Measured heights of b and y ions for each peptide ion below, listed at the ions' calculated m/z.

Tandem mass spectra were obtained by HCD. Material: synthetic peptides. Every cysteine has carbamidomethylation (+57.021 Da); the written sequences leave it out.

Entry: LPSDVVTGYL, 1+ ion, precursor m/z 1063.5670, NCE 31
211.144 12.0 "b2"
295.165 10.0 "y2"
298.176 5.0 "b3"
413.203 65.0 "b4"
453.234 6.0 "y4"
512.271 100.0 "b5"
611.340 58.0 "b6"
712.388 13.0 "b7"
769.409 17.0 "b8"
932.472 16.0 "b9"
950.483 11.0 "y9"

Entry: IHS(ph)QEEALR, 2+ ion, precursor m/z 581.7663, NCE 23
175.119 11.0 "y1"
251.150 70.0 "b2"
288.203 5.0 "y2"
359.240 13.0 "y3"
418.149 7.0 "b3"
488.283 9.0 "y4"
525.224 100.0 "y8^2+"
546.207 2.0 "b4"
617.325 8.0 "y5"
675.250 8.0 "b5"
745.384 10.0 "y6"
804.292 7.0 "b6"
875.329 4.0 "b7"
912.382 85.0 "y7"
988.414 11.0 "b8"

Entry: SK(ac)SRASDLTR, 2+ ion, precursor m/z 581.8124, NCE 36
175.119 43.0 "y1"
258.145 24.0 "b2"
276.167 6.0 "y2"
345.177 4.0 "b3"
387.691 10.0 "b7^2+"
389.251 68.0 "y3"
453.244 4.0 "y8^2+"
501.278 6.0 "b4"
504.278 4.0 "y4"
538.296 1.0 "y9^2+"
572.315 2.0 "b5"
591.310 11.0 "y5"
662.347 21.0 "y6"
774.374 100.0 "b7"
887.458 19.0 "b8"
988.506 11.0 "b9"

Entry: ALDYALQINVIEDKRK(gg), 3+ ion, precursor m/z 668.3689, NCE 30
185.128 30.0 "b2"
300.155 33.0 "b3"
451.756 1.0 "y6^2+"
463.219 11.0 "b4"
501.291 1.0 "y7^2+"
534.256 6.0 "b5"
545.352 11.0 "y3"
558.312 8.0 "y8^2+"
614.854 20.0 "y9^2+"
647.340 2.0 "b6"
660.379 7.0 "y4"
678.883 31.0 "y10^2+"
735.425 65.0 "y11^2+"
770.944 67.0 "y12^2+"
789.421 12.0 "y5"
852.476 50.0 "y13^2+"
902.505 20.0 "y6"
909.989 100.0 "y14^2+"
966.531 2.0 "y15^2+"
1001.574 6.0 "y7"
1115.617 22.0 "y8"
1228.701 13.0 "y9"
1356.759 5.0 "y10"
1469.844 1.0 "y11"

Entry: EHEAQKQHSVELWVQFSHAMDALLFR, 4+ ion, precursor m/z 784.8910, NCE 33
175.119 48.2 "y1"
267.109 96.4 "b2"
322.187 14.3 "y2"
396.151 39.3 "b3"
467.188 8.9 "b4"
494.733 7.1 "b8^2+"
537.282 44.7 "y9^2+"
580.798 10.7 "y10^2+"
595.247 10.7 "b5"
619.393 69.6 "y5"
652.305 12.5 "b11^2+"
654.332 19.6 "y11^2+"
708.847 16.1 "b12^2+"
718.361 17.9 "y12^2+"
734.420 33.9 "y6"
762.721 8.9 "y19^3+"
767.895 25.0 "y13^2+"
801.887 16.1 "b13^2+"
805.407 12.5 "y20^3+"
848.106 8.9 "y21^3+"
851.401 17.9 "b7"
860.935 16.1 "y14^2+"
865.460 85.7 "y7"
914.471 10.7 "y23^3+"
915.450 16.1 "b15^2+"
917.477 7.1 "y15^2+"
936.497 100.0 "y8"
957.485 17.9 "y24^3+"
981.998 14.3 "y16^2+"
988.460 7.1 "b8"
1031.533 12.5 "y17^2+"
1073.556 50.0 "y9"
1075.049 21.4 "y18^2+"
1143.578 12.5 "y19^2+"
1160.588 44.7 "y10"
1174.560 8.9 "b10"
1307.656 33.9 "y11"
1435.715 16.1 "y12"

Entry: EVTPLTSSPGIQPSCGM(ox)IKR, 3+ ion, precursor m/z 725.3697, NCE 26
175.119 3.0 "y1"
229.118 24.0 "b2"
330.166 15.0 "b3"
482.739 12.0 "y8^2+"
546.768 2.0 "y9^2+"
641.350 2.0 "b6"
680.347 28.0 "y12^2+"
723.863 14.0 "y13^2+"
767.379 26.0 "y14^2+"
780.385 1.0 "y6"
815.415 1.0 "b8"
817.903 44.0 "y15^2+"
867.418 2.0 "y7"
874.445 14.0 "y16^2+"
922.971 100.0 "y17^2+"
964.470 29.0 "y8"
969.489 1.0 "b10"
973.495 18.0 "y18^2+"
1092.529 5.0 "y9"
1359.687 5.0 "y12"

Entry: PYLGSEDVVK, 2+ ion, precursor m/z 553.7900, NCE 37
147.113 32.0 "y1"
246.181 30.0 "y2"
261.123 100.0 "b2"
345.250 20.0 "y3"
374.207 10.0 "b3"
431.229 3.0 "b4"
460.277 21.0 "y4"
518.261 2.0 "b5"
589.319 6.0 "y5"
676.351 10.0 "y6"
733.373 60.0 "y7"
762.330 17.0 "b7"
846.457 57.0 "y8"
861.399 2.0 "b8"
1009.520 28.0 "y9"

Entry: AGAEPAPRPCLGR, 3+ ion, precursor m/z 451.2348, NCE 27
129.066 5.0 "b2"
200.103 8.0 "b3"
329.146 4.0 "b4"
428.235 6.0 "y7^2+"
463.753 4.0 "y8^2+"
512.279 100.0 "y9^2+"
576.801 8.0 "y10^2+"
612.319 9.0 "y11^2+"
640.830 16.0 "y12^2+"

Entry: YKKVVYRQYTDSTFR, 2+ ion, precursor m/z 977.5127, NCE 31
175.119 26.7 "y1"
292.166 6.7 "b2"
510.267 100.0 "y4"
519.329 6.7 "b4"
1017.464 6.7 "y8"
1444.758 33.3 "b11"

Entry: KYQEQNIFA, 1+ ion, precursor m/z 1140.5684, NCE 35
237.123 11.0 "y2"
292.166 25.0 "b2"
420.224 71.0 "b3"
549.267 52.0 "b4"
592.309 4.0 "y5"
677.325 72.0 "b5"
791.368 100.0 "b6"
849.410 4.0 "y7"
904.452 90.0 "b7"
1051.521 24.0 "b8"

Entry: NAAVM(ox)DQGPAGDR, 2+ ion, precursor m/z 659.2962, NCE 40
175.119 59.0 "y1"
186.087 100.0 "b2"
257.124 69.0 "b3"
290.146 6.0 "y2"
347.167 16.0 "y3"
356.193 6.0 "b4"
418.204 5.0 "y4"
515.257 24.0 "y5"
572.279 66.0 "y6"
700.337 76.0 "y7"
815.364 43.0 "y8"
962.400 18.0 "y9"
1061.468 5.0 "y10"
1132.505 7.0 "y11"

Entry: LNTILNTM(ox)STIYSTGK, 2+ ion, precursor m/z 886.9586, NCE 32
147.113 6.0 "y1"
204.134 18.0 "y2"
228.134 65.0 "b2"
305.182 21.0 "y3"
329.182 100.0 "b3"
392.214 37.0 "y4"
442.266 23.0 "b4"
552.766 2.0 "y10^2+"
555.277 46.0 "y5"
666.329 2.0 "y12^2+"
668.361 14.0 "y6"
769.409 10.0 "y7"
856.441 19.0 "y8"
1003.477 12.0 "y9"
1004.508 5.0 "b9"
1104.524 16.0 "y10"
1218.567 31.0 "y11"
1331.651 29.0 "y12"
1444.735 5.0 "y13"
1545.783 2.0 "y14"

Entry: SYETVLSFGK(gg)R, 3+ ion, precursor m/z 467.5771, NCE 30
175.119 10.0 "y1"
209.132 1.0 "y2^2+"
237.643 1.0 "y3^2+"
251.103 25.0 "b2"
311.177 7.0 "y4^2+"
354.693 5.0 "y5^2+"
380.145 8.0 "b3"
411.235 5.0 "y6^2+"
417.257 10.0 "y2"
460.769 1.0 "y7^2+"
474.278 60.0 "y3"
481.193 9.0 "b4"
511.293 1.0 "y8^2+"
575.814 1.0 "y9^2+"
580.261 4.0 "b5"
621.347 48.0 "y4"
693.345 1.0 "b6"
708.379 100.0 "y5"
821.463 38.0 "y6"
920.531 7.0 "y7"
1021.579 1.0 "y8"

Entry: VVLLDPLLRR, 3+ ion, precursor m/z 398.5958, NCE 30
175.119 6.0 "y1"
199.144 9.0 "b2"
327.724 100.0 "y5^2+"
385.238 5.0 "y6^2+"
441.780 11.0 "y7^2+"
444.304 1.0 "y3"
498.322 51.0 "y8^2+"
547.856 12.0 "y9^2+"
654.441 5.0 "y5"
769.468 2.0 "y6"